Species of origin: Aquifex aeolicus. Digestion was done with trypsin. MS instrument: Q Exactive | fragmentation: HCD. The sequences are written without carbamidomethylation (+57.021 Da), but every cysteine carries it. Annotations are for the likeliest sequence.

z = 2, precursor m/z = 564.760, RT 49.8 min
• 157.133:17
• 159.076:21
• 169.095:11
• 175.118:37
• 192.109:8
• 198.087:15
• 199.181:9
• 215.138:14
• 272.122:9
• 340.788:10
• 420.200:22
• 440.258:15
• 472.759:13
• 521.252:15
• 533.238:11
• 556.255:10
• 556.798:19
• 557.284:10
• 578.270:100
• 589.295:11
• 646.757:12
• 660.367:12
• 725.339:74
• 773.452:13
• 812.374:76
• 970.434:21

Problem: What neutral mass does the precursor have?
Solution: The expression (m/z − 1.00728) × 2 evaluates to 1127.505 Da.

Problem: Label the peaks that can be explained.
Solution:
- y1 +R, 175.118
- y4 +GGM, 420.200
- y5 +T, 521.252
- y6 +G, 578.270
- y7 +F, 725.339
- y8 +S, 812.374
- y10 +GT, 970.434
- b2 +GT, 159.076
- b3-H2O, 198.087
- b6-H2O, 533.238

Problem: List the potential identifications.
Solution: GTGTSFGTGGMR [0.99]

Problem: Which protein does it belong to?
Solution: Glutamate 5-kinase (proB, O67209), residues 195 to 206.

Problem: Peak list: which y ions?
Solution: y1, y4, y5, y6, y7, y8 and y10.

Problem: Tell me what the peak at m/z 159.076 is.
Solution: m/z 159.076 is b2: the first 2 residues (GT), charge 1+.